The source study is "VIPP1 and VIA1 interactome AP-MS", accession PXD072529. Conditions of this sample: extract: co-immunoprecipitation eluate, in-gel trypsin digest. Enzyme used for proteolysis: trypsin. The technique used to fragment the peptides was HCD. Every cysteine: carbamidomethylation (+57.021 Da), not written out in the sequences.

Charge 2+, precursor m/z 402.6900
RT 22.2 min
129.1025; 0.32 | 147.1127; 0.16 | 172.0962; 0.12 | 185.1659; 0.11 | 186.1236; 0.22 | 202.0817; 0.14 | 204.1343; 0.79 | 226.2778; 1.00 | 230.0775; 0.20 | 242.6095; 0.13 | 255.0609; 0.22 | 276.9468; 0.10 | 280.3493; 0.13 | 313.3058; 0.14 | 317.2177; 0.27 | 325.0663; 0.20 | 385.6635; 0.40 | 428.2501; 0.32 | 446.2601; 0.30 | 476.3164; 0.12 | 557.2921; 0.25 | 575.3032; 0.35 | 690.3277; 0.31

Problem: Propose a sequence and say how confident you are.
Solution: NDEELGK [very high, 99%]

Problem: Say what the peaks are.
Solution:
147.1127: y1
204.1343: y2
317.2177: y3
446.2601: y4
575.3032: y5
690.3277: y6
230.0775: b2
129.1025: y1-H2O
186.1236: y2-H2O
428.2501: y4-H2O
557.2921: y5-H2O
202.0817: a2

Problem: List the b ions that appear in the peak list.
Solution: b2.